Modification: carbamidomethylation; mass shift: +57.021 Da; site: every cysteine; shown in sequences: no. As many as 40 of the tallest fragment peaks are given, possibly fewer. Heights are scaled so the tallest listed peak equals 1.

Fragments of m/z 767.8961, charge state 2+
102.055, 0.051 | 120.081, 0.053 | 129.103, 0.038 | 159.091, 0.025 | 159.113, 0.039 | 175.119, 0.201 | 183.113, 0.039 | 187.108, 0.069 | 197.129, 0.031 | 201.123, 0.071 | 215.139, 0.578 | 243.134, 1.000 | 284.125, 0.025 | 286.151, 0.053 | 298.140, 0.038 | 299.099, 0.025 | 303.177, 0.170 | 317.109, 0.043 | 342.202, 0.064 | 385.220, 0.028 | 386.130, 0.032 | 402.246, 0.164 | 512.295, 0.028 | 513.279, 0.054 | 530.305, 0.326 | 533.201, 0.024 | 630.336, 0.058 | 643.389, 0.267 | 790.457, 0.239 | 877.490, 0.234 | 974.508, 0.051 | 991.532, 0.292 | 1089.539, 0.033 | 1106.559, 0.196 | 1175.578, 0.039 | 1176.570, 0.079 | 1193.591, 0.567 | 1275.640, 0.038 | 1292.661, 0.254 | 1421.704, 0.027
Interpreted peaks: [(175.119, "y1 +R"), (303.177, "y2 +Q"), (402.246, "y3 +V"), (530.305, "y4 +Q"), (643.389, "y5 +I"), (790.457, "y6 +F"), (877.490, "y7 +S"), (991.532, "y8 +N"), (1106.559, "y9 +D"), (1193.591, "y10 +S"), (1292.661, "y11 +V"), (1421.704, "y12 +E"), (243.134, "b2 +LE"), (342.202, "b3 +V"), (286.151, "y2-NH3"), (385.220, "y3-NH3"), (512.295, "y4-H2O"), (513.279, "y4-NH3"), (974.508, "y8-NH3"), (1089.539, "y9-NH3"), (1175.578, "y10-H2O"), (1176.570, "y10-NH3"), (1275.640, "y11-NH3"), (215.139, "a2"), (159.113, "int VS-CO"), (187.108, "int VS"), (299.099, "int SDN-H2O"), (317.109, "int SDN"), (102.055, "immonium E"), (120.081, "immonium F")]
Ranking: {"LEVSDNSFIQVQR": "very high, 99%"}
Modified residues: none
Chemical formula: C66H107N19O23
Theoretical neutral mass: 1533.7787 Da
Intensity explained: 93%
Bonds covered: 12 of 12
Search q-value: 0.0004
Neutral mass: 1533.778 Da
Residues whose order the peaks leave open: none

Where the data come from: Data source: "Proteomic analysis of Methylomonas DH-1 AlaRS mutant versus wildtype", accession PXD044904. Species: Methylomonas sp. The sample: strain: DH-1; material: cells; medium: nitrate mineral salts medium with 20% methane. Digestion was done with trypsin. Measured on Q Exactive Plus (HCD).